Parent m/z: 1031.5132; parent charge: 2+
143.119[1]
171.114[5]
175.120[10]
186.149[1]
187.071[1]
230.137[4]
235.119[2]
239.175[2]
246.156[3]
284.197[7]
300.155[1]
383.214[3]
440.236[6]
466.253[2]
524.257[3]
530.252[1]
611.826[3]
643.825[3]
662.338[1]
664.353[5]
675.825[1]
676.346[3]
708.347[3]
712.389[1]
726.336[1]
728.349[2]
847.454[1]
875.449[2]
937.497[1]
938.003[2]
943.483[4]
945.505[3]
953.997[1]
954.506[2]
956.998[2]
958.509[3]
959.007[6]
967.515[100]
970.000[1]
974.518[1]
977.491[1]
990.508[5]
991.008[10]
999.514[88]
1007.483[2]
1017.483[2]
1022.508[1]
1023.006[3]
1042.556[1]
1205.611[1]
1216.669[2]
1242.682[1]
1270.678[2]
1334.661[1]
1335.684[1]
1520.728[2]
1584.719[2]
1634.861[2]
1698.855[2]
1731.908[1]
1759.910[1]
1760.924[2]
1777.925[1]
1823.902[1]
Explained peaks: 175.12 y1; 246.16 y2; 383.21 y3; 530.25 y4; 728.35 y6; 675.83 y11^2; 171.11 b2; 284.20 b3; 712.39 b7; 875.45 b8; 974.52 b9; 1334.66 b12; 466.25 y4-64; 664.35 y6-64; 643.83 y11-64^2; 1270.68 b12-64; 1823.90 b17-64; 143.12 a2; 847.45 a8; 999.51 precursor-64^2; 1022.51 precursor-18^2; 1023.01 precursor-17^2
Interpretation: VALLGEEYVGM(+15.99)RPTM(+15.99)HAR
Confidence in the match: very likely, 90%
Monoisotopic mass: 2061.0136 Da
Mass error: -0.8 ppm
Bond coverage: 10 of 17
Species: Aliivibrio salmonicida

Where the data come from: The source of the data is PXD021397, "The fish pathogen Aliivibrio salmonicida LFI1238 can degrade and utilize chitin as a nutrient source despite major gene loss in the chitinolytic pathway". This sample is of Aliivibrio salmonicida LFI1238 origin. Sample conditions: strain: LFI1238; medium: minimal medium with 1% beta-chitin as sole carbon source; time: mid-exponential phase. The proteins were cleaved with trypsin. Precursors were fragmented using HCD; instrument: Q Exactive.